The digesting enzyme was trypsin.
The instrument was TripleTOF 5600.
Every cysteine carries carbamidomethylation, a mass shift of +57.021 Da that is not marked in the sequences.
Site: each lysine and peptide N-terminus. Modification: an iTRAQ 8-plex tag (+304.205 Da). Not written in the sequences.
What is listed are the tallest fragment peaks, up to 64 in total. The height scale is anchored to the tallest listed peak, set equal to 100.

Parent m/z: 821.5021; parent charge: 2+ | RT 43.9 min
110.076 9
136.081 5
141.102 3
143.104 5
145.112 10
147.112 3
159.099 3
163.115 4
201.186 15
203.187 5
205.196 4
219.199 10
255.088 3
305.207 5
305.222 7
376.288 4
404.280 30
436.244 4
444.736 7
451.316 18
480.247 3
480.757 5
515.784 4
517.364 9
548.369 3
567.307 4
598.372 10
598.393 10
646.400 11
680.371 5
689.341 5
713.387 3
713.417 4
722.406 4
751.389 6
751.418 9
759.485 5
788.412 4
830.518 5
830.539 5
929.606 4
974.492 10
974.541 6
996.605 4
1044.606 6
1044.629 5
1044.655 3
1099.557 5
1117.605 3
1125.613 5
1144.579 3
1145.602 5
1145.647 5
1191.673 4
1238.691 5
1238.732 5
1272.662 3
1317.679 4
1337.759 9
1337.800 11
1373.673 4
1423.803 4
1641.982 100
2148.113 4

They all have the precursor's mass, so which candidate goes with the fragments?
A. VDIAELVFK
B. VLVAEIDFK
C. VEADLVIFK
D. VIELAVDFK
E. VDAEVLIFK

Choice D, VIELAVDFK. The counts of b and y ions that match are 6 for A, 9 for B, 6 for C, 13 for D and 6 for E.

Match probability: 99%
Assignments:
  451.32 y1
  598.39 y2
  713.42 y3
  996.61 y6
  1238.73 y8
  404.28 b1
  517.36 b2
  646.40 b3
  759.49 b4
  830.54 b5
  929.61 b6
  1044.63 b7
  1191.67 b8
  376.29 a1